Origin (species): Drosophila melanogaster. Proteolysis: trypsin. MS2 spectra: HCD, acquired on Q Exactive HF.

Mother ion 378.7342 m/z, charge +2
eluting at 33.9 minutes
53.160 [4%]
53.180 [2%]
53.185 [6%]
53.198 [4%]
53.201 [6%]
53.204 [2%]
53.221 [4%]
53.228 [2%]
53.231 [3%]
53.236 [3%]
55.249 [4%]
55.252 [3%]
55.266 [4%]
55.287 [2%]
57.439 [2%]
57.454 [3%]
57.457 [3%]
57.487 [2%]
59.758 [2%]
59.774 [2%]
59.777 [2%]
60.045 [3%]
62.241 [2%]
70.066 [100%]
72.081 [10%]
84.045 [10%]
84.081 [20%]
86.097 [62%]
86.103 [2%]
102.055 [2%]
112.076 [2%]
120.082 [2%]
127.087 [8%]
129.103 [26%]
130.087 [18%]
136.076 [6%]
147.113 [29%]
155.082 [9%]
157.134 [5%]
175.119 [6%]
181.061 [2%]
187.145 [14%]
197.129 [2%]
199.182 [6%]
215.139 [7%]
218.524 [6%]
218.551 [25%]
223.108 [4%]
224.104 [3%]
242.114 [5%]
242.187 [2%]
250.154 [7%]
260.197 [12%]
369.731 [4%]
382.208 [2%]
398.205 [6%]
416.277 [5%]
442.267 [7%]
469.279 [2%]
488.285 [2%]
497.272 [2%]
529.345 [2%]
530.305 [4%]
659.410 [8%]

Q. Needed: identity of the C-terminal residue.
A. Lysine [K].

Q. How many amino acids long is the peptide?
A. Residue count: 8.

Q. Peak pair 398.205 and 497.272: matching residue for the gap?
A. The gap amounts to 99.067; the matching residue is valine (V) at residue mass 99.068.

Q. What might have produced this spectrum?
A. PGSVGVLK [98%]

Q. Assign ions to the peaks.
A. 147.113 (y1), 260.197 (y2), 659.410 (y7), 155.082 (b2), 242.114 (b3), 398.205 (b5), 497.272 (b6), 129.103 (y1-H2O), 130.087 (y1-NH3), 242.187 (y2-H2O), 224.104 (b3-H2O), 127.087 (a2), 469.279 (a6), 369.731 (parent-H2O++), 60.045 (imm S), 70.066 (imm P), 72.081 (imm V), 84.081 (imm K-NH3), 86.097 (imm L/I)

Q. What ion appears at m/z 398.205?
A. The ion at m/z 398.205 is b5, corresponding to the first 5 residues (PGSVG), charge 1+.

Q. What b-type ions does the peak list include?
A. b2, b3, b5 and b6.

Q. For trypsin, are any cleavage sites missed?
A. It has none.

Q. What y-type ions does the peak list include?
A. y1, y2 and y7.